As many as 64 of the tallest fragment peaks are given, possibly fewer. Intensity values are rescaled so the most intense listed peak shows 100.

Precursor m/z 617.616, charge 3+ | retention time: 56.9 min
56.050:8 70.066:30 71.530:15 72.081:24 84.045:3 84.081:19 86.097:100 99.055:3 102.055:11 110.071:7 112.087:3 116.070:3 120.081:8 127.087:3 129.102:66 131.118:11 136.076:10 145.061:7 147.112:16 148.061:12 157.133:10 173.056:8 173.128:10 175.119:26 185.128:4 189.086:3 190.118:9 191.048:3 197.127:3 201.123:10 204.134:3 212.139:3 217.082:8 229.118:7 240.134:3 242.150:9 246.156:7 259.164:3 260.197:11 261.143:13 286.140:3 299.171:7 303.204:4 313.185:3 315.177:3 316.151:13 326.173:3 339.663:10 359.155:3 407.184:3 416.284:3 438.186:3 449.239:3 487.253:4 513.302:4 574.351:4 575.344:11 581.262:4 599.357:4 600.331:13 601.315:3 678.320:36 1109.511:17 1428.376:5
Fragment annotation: {"y1 +R": 175.119, "y5": 581.262, "y6 +P": 678.320, "y6(2+)": 339.663, "b1 +(carb)-E": 173.056, "b2 +L": 286.140, "b4-18(2+)": 261.143, "a1": 145.061, "Imm-P": 70.066, "Imm-E-18": 84.045, "Imm-K-17": 84.081, "Imm-L/I": 86.097, "Imm-E": 102.055, "Imm-R-17": 112.087, "Imm-F": 120.081}
Rank 1: (carb)-ELRPEDDM(ox)KPGSFDR - speculative, 25%
Observed mass: 1849.826 Da

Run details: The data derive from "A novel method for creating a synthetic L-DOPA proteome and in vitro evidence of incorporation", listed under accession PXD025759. Material from Homo sapiens was analysed. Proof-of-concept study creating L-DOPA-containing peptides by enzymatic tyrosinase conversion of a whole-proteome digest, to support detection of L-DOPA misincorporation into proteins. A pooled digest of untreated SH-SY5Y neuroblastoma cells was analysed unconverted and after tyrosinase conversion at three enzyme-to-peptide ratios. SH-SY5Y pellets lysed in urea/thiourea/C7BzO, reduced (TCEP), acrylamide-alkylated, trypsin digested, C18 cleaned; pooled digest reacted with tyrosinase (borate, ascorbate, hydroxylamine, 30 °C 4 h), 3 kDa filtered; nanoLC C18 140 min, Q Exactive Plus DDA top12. Sample details: strain: SH-SY5Y; material: cell lysate tryptic digest (pooled, untreated cells); treatment: tyrosinase conversion; dose: tyrosinase:peptide 2:1. Enzyme used for proteolysis: trypsin.